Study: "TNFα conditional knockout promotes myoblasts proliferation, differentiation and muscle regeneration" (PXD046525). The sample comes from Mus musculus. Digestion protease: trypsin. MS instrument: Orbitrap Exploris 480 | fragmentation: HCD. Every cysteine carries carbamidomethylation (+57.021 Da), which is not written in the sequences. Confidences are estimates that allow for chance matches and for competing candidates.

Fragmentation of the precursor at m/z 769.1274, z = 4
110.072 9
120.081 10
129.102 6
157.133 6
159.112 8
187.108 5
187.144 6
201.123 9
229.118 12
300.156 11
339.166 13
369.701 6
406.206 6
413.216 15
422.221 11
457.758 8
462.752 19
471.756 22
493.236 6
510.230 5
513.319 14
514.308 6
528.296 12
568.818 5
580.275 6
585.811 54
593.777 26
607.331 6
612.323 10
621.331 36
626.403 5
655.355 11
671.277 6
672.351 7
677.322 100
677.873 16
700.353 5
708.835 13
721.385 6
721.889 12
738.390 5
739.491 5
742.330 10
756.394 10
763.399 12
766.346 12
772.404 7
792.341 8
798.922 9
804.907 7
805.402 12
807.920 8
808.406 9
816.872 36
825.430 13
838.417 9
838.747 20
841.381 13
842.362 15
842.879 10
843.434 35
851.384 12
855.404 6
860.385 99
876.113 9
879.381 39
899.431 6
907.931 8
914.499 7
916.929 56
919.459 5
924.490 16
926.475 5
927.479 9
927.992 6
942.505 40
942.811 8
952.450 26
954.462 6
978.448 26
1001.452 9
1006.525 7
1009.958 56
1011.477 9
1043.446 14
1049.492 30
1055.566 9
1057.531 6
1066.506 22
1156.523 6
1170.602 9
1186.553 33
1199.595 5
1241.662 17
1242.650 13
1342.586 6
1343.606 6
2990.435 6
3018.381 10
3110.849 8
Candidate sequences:
1. KHEFLTSVLDALSTDMVHAVSDPSSSSGR: 99%
PTMs: none
Molecular formula: C130H209N37O47S
Theoretical neutral mass: 3072.4822 Da
Mass error: -0.6 ppm
Matched intensity: 73%
Bond coverage: 20 of 28
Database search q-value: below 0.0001
Source protein: SPARC-related modular calcium-binding protein 2 (Smoc2, Q8CD91)
Residues: 309-337
Order not shown by the fragments: K1-L5, M16-V17, S26-R29
Annotated peaks: y_7+ (677.322); y_17++ (860.385); y_18++ (916.929); y_20++ (1009.958); b_10++ (585.811); b_8+ (942.505); y_9+ (879.381); b_11++ (621.331); y_16++ (816.872); b_7+ (843.434); y_12+ (1186.553); y_11+ (1049.492); y_12++ (593.777); y_10+ (978.448); y_19++ (952.450); y_21++ (1066.506); b_8++ (471.756); b_8-H2O++ (462.752); b_11+ (1241.662); b_8-H2O+ (924.490); b_12++ (677.873); b_7-H2O++ (413.216); y_7++ (339.166); b_7-H2O+ (825.430); y_14++ (708.835); b_9++ (528.296); y_17-H2O++ (851.384); y_15++ (766.346); b_14-NH3++ (763.399); internal LD (229.118); b_5+ (655.355); b_7++ (422.221); internal LDA (300.156); b_6+ (756.394); b_11-H2O++ (612.323); F immonium (120.081); H immonium (110.072); internal LS (201.123); y_20-NH3++ (1001.452); b_10+ (1170.602); internal SV-CO (159.112); y_18-H2O++ (907.931); y_8+ (792.341); y_6+ (580.275); y_4+ (406.206); y_5+ (493.236); b_13++ (721.385); b_6-H2O++ (369.701); b_6-H2O+ (738.390); internal SV (187.108)